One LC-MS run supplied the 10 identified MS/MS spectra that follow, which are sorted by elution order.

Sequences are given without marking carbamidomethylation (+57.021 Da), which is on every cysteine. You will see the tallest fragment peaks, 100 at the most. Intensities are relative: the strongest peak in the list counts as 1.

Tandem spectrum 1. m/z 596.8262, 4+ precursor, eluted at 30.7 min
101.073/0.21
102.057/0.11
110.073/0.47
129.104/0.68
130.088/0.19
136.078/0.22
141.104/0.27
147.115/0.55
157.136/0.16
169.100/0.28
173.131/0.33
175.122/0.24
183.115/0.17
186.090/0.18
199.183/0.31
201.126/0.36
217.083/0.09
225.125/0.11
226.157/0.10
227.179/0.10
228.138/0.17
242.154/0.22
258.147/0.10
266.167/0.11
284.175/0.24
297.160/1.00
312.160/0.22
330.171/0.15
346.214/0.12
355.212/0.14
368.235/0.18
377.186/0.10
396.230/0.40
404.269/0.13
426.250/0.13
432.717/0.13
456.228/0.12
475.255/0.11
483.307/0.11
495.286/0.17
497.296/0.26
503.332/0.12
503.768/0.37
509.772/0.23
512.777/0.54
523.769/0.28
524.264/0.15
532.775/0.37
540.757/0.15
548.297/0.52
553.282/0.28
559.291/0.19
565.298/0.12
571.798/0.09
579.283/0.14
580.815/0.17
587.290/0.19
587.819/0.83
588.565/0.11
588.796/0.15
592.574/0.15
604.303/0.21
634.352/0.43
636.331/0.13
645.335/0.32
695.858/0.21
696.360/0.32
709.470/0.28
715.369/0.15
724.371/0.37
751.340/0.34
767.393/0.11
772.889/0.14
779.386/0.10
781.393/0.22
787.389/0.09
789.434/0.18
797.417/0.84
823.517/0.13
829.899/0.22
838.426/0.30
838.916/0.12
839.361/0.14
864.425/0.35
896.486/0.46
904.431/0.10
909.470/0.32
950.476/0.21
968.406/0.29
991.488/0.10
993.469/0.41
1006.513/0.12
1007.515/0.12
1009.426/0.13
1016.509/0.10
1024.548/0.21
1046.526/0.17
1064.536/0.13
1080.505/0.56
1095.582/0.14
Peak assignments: 175.12 -> y(1) +R, 404.27 -> y(3) +TK, 503.33 -> y(4) +V, 789.43 -> y(7) +GND, 580.82 -> y(10)^2 +ENK, 645.34 -> y(11)^2 +E, 695.86 -> y(12)^2 +T, 724.37 -> y(13)^2 +G, 781.39 -> y(14)^2 +N, 226.16 -> b(2) +KP, 242.15 -> b(5)^2 +TVG, 709.47 -> b(7) +LL, 823.52 -> b(8) +N, 636.33 -> y(11)-H2O^2, 715.37 -> y(13)-H2O^2, 772.89 -> y(14)-NH3^2, 829.90 -> y(15)-NH3^2, 592.57 -> precursor-NH3^4, 102.06 -> immonium E, 696.36 -> y(12)^2 M+1
Best candidate: KPTVGLLNNGTEENKGNDVTKR
Conf.: 90%
Modified residues: none | Explained intensity: 16% | Protein's organism: Carnobacterium divergens | Order not shown by the fragments: K1-P2, T3-G5, E13-K15, G16-D18, T20-K21
Apparently also in the isolation window: ISELM[Oxidation]EEAQK [z=2] - 147.12 -> y(1), 201.13 -> b(2), 330.17 -> b(3), 346.21 -> y(3), 475.26 -> y(4), 604.30 -> y(5), 751.34 -> y(6), 864.43 -> y(7), 993.47 -> y(8), 1080.51 -> y(9)

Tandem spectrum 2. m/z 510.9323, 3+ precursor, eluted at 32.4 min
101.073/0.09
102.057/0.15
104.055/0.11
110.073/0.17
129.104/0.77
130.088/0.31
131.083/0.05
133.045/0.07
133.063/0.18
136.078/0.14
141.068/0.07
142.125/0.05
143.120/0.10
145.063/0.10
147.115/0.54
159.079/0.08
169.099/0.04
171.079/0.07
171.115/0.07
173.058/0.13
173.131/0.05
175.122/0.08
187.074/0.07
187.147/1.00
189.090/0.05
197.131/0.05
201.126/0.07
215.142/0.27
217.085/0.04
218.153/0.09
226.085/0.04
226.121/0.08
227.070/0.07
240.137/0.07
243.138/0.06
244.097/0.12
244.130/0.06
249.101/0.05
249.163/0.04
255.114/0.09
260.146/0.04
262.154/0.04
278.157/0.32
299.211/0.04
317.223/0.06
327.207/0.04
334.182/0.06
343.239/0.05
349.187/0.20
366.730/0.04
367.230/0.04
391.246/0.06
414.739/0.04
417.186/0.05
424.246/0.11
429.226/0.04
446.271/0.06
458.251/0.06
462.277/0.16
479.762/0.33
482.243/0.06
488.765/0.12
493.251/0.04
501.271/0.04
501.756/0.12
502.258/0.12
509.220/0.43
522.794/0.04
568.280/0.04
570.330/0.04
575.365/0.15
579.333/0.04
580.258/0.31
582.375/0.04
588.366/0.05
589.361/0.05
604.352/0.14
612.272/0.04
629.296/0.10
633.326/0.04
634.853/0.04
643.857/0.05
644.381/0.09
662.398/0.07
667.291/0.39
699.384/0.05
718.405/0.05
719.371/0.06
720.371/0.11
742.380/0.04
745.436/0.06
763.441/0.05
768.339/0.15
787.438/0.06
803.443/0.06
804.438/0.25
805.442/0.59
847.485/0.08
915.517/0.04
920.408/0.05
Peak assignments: 175.12 -> y(1) +R, 262.15 -> y(2) +S, 349.19 -> y(3) +S, 509.22 -> y(4) +C, 255.11 -> y(4)^2, 580.26 -> y(5) +A, 667.29 -> y(6) +S, 768.34 -> y(7) +T, 299.21 -> b(3) +KGI, 462.28 -> b(4) +Y, 575.37 -> b(5) +I, 662.40 -> b(6) +S, 763.44 -> b(7) +T, 169.10 -> b(2)-NH3, 644.38 -> b(6)-H2O, 745.44 -> b(7)-H2O, 334.18 -> internal GIY, 133.05 -> immonium C(cam), 136.08 -> immonium Y
Best candidate: KGIYISTTSACSSR
Conf.: 99%
Modified residues: only the fixed ones | Explained intensity: 22% | Order not shown by the fragments: K1-I3

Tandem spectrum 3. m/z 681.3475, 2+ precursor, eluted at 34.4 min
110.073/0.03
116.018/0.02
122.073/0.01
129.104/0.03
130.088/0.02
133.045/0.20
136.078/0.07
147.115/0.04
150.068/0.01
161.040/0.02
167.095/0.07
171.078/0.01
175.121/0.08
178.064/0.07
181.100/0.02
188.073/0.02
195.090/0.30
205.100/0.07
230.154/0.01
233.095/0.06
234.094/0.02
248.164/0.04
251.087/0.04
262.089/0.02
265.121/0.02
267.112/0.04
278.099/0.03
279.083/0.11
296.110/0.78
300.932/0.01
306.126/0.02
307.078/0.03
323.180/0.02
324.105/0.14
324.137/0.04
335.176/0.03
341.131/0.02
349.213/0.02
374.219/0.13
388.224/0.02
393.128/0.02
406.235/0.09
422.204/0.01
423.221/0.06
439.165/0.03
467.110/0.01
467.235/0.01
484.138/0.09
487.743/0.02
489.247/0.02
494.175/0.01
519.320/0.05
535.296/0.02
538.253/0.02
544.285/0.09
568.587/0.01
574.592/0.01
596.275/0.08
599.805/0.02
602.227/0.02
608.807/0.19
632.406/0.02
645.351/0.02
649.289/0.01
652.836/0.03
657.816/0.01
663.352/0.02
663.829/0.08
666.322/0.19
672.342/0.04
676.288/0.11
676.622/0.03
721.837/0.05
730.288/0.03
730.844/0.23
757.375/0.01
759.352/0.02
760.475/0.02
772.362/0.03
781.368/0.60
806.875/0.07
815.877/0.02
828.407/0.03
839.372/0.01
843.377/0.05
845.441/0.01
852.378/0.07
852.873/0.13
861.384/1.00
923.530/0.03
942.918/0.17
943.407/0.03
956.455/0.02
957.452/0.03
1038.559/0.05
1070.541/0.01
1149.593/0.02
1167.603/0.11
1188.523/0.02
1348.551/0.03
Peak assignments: 147.12 -> y(1) +K, 248.16 -> y(2) +T, 349.21 -> y(3) +T, 406.24 -> y(4) +G, 519.32 -> y(5) +I, 632.41 -> y(6) +I, 923.53 -> y(8) +YQ, 1038.56 -> y(9) +D, 1167.60 -> y(10) +E, 652.84 -> y(11)^2 +H, 195.09 -> b(2) +GH, 324.14 -> b(3) +E, 439.17 -> b(4) +D, 602.23 -> b(5) +Y, 730.29 -> b(6) +Q, 843.38 -> b(7) +I, 956.46 -> b(8) +I, 129.10 -> y(1)-H2O, 130.09 -> y(1)-NH3, 230.15 -> y(2)-H2O, 388.22 -> y(4)-H2O, 1149.59 -> y(10)-H2O, 306.13 -> b(3)-H2O, 167.10 -> a(2), 672.34 -> precursor-H2O^2, 110.07 -> immonium H, 136.08 -> immonium Y
Best candidate: GHEDYQIIGTTK
Conf.: 99%
Modified residues: none | Explained intensity: 18% | Order not shown by the fragments: none
Apparently also in the isolation window: CYCTEDELEAERDAQR [z=3] - 175.12 -> y(1), 324.11 -> b(2), 374.22 -> y(3), 484.14 -> b(3), 489.25 -> y(4), 645.35 -> y(5)

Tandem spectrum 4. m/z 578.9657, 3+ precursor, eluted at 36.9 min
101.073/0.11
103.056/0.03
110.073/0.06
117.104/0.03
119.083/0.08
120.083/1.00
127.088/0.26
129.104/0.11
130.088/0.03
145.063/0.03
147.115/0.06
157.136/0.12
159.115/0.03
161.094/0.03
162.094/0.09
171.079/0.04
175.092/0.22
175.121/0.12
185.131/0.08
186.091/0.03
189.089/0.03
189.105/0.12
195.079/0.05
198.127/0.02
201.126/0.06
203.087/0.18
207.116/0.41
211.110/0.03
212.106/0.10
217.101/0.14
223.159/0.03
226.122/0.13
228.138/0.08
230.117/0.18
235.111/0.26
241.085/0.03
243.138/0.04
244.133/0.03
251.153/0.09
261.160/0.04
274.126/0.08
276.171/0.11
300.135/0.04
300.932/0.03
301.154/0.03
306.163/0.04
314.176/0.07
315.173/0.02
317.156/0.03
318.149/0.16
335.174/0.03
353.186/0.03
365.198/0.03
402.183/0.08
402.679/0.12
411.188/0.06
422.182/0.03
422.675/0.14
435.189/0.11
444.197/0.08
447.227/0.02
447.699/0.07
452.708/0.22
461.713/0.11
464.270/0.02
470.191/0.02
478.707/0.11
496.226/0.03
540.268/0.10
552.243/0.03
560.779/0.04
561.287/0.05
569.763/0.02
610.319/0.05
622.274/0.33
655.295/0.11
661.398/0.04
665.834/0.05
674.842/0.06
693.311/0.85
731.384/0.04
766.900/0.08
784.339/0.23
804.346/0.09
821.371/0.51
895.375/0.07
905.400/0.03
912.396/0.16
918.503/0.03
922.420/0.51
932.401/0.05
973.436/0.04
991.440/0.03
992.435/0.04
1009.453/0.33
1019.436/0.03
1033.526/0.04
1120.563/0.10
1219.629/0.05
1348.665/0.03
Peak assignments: 147.12 -> y(1) +K, 661.40 -> y(6), 918.50 -> y(8) +EQ, 1033.53 -> y(9) +D, 1120.56 -> y(10) +S, 560.78 -> y(10)^2, 1219.63 -> y(11) +V, 610.32 -> y(11)^2, 1348.67 -> y(12) +E, 674.84 -> y(12)^2, 731.38 -> y(13)^2 +I, 766.90 -> y(14)^2 +A, 203.09 -> b(2) +AM, 274.13 -> b(3) +A, 129.10 -> y(1)-H2O, 130.09 -> y(1)-NH3, 665.83 -> y(12)-H2O^2, 175.09 -> a(2), 101.07 -> immonium Q
Best candidate: AMAIEVSDEQGESLKK
Conf.: 90%
Modified residues: none | Explained intensity: 13% | Protein's organism: Carnobacterium divergens | Order not shown by the fragments: A1-M2, E9-Q10, G11-K15

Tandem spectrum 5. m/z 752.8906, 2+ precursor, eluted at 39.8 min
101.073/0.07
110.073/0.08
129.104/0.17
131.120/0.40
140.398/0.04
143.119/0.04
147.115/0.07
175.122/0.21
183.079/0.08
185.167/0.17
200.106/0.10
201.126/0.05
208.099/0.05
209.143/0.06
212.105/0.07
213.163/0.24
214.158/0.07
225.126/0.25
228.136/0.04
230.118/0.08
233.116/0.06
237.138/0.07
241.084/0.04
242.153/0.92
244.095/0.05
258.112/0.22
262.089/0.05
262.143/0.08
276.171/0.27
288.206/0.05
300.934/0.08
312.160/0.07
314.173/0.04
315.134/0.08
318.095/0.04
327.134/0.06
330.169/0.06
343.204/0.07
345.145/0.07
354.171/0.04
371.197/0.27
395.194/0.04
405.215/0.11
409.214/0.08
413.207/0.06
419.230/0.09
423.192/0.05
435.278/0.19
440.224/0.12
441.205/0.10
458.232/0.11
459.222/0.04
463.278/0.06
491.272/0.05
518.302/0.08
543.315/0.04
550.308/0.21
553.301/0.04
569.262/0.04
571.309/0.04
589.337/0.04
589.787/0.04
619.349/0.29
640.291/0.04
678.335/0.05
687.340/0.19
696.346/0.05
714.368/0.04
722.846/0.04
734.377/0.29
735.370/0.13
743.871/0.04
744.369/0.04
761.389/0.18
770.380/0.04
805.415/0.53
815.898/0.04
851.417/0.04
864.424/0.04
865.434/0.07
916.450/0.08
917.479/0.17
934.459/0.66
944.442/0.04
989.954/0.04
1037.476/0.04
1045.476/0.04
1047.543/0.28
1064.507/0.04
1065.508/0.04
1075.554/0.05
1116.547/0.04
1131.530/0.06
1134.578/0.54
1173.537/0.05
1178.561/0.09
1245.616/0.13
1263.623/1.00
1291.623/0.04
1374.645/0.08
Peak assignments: 175.12 -> y(1) +R, 276.17 -> y(2) +T, 405.22 -> y(3) +E, 518.30 -> y(4) +I, 619.35 -> y(5) +T, 734.38 -> y(6) +D, 805.42 -> y(7) +A, 934.46 -> y(8) +E, 1047.54 -> y(9) +L, 1134.58 -> y(10) +S, 1263.62 -> y(11) +E, 696.35 -> y(12)^2 +Q, 242.15 -> b(2) +IQ, 371.20 -> b(3) +E, 458.23 -> b(4) +S, 916.45 -> y(8)-H2O, 459.22 -> y(8)-NH3^2, 1245.62 -> y(11)-H2O, 1374.65 -> y(12)-NH3, 687.34 -> y(12)-H2O^2, 225.13 -> b(2)-NH3, 354.17 -> b(3)-NH3, 440.22 -> b(4)-H2O, 441.21 -> b(4)-NH3, 553.30 -> b(5)-H2O, 214.16 -> a(2), 343.20 -> a(3), 744.37 -> precursor-NH3^2, 201.13 -> internal SL, 230.12 -> internal QE-CO, 258.11 -> internal QE, 312.16 -> internal ESL-H2O, 314.17 -> internal LEA, 327.13 -> internal QES-H2O, 330.17 -> internal ESL, 345.15 -> internal QES, 101.07 -> immonium Q
Best candidate: IQESLEADTIETR
Conf.: 99%
Modified residues: none | Explained intensity: 62% | Protein's organism: Carnobacterium divergens | Order not shown by the fragments: none

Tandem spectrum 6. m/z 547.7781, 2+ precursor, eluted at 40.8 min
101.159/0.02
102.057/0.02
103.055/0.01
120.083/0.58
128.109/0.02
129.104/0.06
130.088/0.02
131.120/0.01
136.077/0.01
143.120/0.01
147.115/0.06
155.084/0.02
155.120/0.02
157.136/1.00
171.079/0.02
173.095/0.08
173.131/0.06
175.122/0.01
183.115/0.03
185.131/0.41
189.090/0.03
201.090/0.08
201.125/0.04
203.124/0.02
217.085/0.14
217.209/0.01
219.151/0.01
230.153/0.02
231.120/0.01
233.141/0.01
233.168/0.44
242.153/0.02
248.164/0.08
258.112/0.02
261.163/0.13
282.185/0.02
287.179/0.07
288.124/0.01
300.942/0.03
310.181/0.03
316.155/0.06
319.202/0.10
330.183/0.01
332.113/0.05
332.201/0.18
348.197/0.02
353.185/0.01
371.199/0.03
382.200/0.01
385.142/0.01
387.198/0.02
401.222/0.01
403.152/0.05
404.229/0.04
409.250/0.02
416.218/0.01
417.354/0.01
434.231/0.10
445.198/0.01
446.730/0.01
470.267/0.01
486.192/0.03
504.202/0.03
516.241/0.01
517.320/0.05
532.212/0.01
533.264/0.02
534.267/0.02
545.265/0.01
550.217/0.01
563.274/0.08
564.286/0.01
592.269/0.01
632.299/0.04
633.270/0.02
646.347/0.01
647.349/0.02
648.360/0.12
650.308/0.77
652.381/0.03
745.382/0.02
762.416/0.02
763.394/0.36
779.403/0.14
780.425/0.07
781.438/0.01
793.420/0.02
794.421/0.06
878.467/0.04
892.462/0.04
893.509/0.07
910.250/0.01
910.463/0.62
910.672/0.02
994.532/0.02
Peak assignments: 175.12 -> y(1) +R, 404.23 -> y(3) +TQ, 517.32 -> y(4) +I, 648.36 -> y(5) +M, 779.40 -> y(6) +M, 878.47 -> y(7) +V, 217.09 -> b(2) +TD, 316.16 -> b(3) +V, 189.09 -> a(2)
Best candidate: TDVMMITQR
Conf.: 90%
Modified residues: none | Explained intensity: 8% | Protein's organism: Carnobacterium divergens | Order not shown by the fragments: T1-D2, T7-Q8
Apparently also in the isolation window: AIFISEDATK [z=2] - 147.12 -> y(1), 185.13 -> b(2), 248.16 -> y(2), 319.20 -> y(3), 332.20 -> b(3), 434.23 -> y(4), 563.27 -> y(5), 650.31 -> y(6), 763.39 -> y(7), 910.46 -> y(8)

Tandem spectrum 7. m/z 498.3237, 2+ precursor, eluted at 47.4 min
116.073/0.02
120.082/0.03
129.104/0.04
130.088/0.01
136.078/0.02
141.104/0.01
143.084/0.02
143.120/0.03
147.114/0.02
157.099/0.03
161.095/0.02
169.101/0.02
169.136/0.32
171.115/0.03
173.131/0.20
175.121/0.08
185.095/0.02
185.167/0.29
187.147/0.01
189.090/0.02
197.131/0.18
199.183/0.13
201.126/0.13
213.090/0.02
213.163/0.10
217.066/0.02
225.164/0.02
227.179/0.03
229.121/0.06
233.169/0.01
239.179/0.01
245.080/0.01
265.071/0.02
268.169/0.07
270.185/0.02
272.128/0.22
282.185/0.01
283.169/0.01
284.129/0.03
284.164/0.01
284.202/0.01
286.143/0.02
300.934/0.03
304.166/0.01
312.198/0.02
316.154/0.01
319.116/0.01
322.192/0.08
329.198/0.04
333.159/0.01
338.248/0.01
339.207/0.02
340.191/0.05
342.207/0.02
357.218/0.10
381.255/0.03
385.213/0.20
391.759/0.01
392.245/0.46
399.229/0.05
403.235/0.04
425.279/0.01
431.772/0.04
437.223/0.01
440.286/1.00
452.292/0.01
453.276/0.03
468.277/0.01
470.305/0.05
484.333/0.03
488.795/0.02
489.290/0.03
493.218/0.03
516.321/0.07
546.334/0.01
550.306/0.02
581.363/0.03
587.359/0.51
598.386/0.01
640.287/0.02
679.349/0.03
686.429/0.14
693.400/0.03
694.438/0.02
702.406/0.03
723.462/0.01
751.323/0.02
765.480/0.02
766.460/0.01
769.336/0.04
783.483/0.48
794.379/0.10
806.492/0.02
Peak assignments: 175.12 -> y(1) +R, 304.17 -> y(2) +E, 403.24 -> y(3) +V, 516.32 -> y(4) +L, 587.36 -> y(5) +A, 686.43 -> y(6) +V, 783.48 -> y(7) +P, 392.25 -> y(7)^2, 213.16 -> b(2) +IV, 766.46 -> y(7)-NH3, 185.17 -> a(2), 268.17 -> internal PVA, 284.20 -> internal VAL, 342.21 -> internal LVE, 381.26 -> internal PVAL
Best candidate: IVPVALVER
Conf.: 99%
Modified residues: none | Explained intensity: 36% | Order not shown by the fragments: I1-V2
Apparently also in the isolation window: SLDELDFR [z=2] - 201.13 -> b(2), 316.15 -> b(3), 322.19 -> y(2), 437.22 -> y(3), 550.31 -> y(4), 679.35 -> y(5), 794.38 -> y(6)

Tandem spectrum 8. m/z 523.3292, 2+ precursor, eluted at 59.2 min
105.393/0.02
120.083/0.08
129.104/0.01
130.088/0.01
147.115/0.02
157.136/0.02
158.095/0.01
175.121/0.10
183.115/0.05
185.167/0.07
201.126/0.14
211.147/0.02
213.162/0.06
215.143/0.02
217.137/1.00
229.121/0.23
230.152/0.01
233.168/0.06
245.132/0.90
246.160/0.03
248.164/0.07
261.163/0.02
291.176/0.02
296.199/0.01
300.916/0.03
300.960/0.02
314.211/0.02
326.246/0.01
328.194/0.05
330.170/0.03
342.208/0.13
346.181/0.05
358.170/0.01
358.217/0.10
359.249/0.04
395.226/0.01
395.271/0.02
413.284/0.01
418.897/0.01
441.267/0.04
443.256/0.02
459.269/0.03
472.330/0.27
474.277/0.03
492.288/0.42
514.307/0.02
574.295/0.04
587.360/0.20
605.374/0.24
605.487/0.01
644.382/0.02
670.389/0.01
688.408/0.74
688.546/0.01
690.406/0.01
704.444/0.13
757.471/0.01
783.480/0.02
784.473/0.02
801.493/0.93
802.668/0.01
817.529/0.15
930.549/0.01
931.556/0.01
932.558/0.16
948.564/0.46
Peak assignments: 147.12 -> y(1) +K, 248.16 -> y(2) +T, 492.29 -> y(4) +PF, 605.37 -> y(5) +L, 704.44 -> y(6) +V, 817.53 -> y(7) +L, 932.56 -> y(8) +D, 229.12 -> b(2) +ID, 342.21 -> b(3) +L, 129.10 -> y(1)-H2O, 130.09 -> y(1)-NH3, 230.15 -> y(2)-H2O, 474.28 -> y(4)-H2O, 587.36 -> y(5)-H2O, 201.13 -> a(2), 314.21 -> a(3), 326.25 -> internal LVL, 328.19 -> internal DLV, 346.18 -> internal PFT, 120.08 -> immonium F
Best candidate: IDLVLPFTK
Conf.: 90%
Modified residues: none | Explained intensity: 29% | Protein's organism: Carnobacterium divergens | Order not shown by the fragments: P6-F7
Apparently also in the isolation window: PFITDILAR [z=2] - 175.12 -> y(1), 245.13 -> b(2), 246.16 -> y(2), 358.22 -> b(3), 459.27 -> b(4), 472.33 -> y(4), 574.30 -> b(5), 688.41 -> y(6), 801.49 -> y(7), 948.56 -> y(8)

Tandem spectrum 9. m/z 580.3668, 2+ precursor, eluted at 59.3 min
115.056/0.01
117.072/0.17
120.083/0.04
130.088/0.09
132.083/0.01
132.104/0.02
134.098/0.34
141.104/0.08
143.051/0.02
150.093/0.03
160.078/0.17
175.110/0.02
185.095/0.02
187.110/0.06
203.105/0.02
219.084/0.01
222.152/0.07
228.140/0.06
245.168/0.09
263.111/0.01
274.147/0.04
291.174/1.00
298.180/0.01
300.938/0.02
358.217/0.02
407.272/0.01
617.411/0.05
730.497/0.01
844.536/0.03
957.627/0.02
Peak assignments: 407.27 -> y(3) +FIK, 617.41 -> y(5) +PI, 730.50 -> y(6) +I, 844.54 -> y(7) +N, 957.63 -> y(8) +L, 203.11 -> b(2) +TT, 130.09 -> y(1)-NH3, 185.10 -> b(2)-H2O, 298.18 -> b(3)-H2O, 175.11 -> a(2), 120.08 -> immonium F
Best candidate: TTLNIPIFIK
Conf.: 90%
Modified residues: none | Explained intensity: 13% | Protein's organism: Carnobacterium divergens | Order not shown by the fragments: P6-I7, F8-K10

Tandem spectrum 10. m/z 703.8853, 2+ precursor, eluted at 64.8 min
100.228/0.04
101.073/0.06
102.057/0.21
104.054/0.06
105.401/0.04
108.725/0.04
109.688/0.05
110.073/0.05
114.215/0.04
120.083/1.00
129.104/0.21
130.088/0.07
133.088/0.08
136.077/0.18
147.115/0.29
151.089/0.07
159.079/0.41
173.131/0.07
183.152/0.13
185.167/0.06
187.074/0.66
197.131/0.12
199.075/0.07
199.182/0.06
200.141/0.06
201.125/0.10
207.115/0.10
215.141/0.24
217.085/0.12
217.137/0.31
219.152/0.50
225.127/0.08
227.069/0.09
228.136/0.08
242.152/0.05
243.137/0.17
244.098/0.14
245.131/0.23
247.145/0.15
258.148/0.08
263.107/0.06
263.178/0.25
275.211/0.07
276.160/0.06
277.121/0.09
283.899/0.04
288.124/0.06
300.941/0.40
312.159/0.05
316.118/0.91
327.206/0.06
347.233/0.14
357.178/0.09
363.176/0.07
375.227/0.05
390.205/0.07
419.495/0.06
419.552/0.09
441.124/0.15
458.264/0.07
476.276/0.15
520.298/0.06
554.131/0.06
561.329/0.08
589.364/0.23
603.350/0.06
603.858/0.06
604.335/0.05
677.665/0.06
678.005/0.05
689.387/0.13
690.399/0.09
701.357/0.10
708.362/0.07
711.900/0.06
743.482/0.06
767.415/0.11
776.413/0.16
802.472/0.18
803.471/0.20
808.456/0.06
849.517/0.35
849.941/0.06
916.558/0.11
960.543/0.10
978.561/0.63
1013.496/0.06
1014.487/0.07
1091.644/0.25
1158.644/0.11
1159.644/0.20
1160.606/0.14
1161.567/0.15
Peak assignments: 147.12 -> y(1) +K, 347.23 -> y(3) +SI, 476.28 -> y(4) +E, 589.36 -> y(5) +I, 849.52 -> y(7) +FI, 978.56 -> y(8) +E, 1091.64 -> y(9) +I, 187.07 -> b(2) +DA, 316.12 -> b(3) +E, 129.10 -> y(1)-H2O, 130.09 -> y(1)-NH3, 458.26 -> y(4)-H2O, 960.54 -> y(8)-H2O, 159.08 -> a(2), 288.12 -> a(3), 390.21 -> internal IEF, 102.06 -> immonium E, 120.08 -> immonium F
Best candidate: DAEIEFIIESIK
Conf.: 99%
Modified residues: none | Explained intensity: 42% | Protein's organism: Carnobacterium divergens | Order not shown by the fragments: D1-A2, F6-I7, S10-I11

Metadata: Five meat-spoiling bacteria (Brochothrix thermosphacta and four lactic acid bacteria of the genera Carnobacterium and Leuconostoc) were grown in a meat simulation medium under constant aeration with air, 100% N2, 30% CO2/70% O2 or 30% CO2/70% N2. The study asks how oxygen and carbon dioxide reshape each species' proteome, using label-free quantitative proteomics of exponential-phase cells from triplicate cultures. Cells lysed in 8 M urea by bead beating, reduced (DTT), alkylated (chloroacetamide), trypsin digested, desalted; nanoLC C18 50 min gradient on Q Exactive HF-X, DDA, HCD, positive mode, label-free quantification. The digest was prepared with trypsin. Spectra were acquired by HCD fragmentation; the instrument was Q Exactive HF-X.